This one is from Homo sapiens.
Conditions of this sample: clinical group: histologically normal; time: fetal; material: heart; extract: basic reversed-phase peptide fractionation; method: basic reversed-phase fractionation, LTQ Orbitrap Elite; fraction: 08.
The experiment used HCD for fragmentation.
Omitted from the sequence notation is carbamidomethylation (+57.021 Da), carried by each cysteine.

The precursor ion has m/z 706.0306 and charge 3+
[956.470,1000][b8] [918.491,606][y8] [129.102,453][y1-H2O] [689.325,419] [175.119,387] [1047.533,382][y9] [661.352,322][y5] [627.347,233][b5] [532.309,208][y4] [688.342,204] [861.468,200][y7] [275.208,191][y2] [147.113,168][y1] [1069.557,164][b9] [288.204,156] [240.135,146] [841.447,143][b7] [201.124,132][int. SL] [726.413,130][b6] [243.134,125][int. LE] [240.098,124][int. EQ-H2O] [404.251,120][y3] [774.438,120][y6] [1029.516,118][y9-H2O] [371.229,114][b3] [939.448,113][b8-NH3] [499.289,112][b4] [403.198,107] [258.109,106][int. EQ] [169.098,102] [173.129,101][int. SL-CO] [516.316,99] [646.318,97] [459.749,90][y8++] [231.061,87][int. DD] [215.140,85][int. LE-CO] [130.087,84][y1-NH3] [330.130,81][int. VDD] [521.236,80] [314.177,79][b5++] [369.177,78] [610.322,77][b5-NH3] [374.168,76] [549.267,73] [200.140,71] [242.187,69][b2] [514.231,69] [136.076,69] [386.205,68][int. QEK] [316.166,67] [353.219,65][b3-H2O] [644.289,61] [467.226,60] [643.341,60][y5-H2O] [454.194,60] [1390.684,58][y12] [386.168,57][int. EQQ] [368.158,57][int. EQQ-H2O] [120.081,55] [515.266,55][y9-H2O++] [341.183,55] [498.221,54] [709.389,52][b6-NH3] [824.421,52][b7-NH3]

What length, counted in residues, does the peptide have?
18 residues.

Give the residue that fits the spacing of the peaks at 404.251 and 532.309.
Observed 128.058, residue mass 128.059, matched to glutamine (Q).

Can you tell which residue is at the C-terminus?
Lysine, symbol K.

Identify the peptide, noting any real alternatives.
KLEQQVDDLEGSLEQEKK, probability 0.99

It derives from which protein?
Myosin-2 (MYH2, Q9UKX2), residues 1032 to 1049; number of other genes with the same peptide: 5.